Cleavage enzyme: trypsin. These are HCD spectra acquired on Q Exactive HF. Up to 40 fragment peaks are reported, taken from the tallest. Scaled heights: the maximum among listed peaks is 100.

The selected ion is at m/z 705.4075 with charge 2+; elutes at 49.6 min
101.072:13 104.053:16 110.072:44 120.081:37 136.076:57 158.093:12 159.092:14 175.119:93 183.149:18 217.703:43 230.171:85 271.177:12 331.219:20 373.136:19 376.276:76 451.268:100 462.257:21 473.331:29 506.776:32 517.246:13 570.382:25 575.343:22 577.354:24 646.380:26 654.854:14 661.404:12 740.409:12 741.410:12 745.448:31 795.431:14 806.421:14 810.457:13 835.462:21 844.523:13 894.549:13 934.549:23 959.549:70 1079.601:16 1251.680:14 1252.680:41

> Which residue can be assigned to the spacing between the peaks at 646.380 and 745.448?
The gap amounts to 99.068; the matching residue is valine (V) at residue mass 99.068.

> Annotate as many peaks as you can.
451.268 → y3
175.119 → y1
230.171 → intact tag
959.549 → b7
136.076 → imm Y
745.448 → b5
646.380 → b4
575.343 → b3
462.257 → b2
835.462 → y7
331.219 → b1
1079.601 → y9
104.053 → imm M
844.523 → b6
158.093 → y1-NH3
271.177 → y2-NH3

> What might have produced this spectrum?
(+229.16)-TMLAVVDYLR
Probability: 99%
Not ruled out: none found

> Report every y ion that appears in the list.
y1, y3, y7 and y9.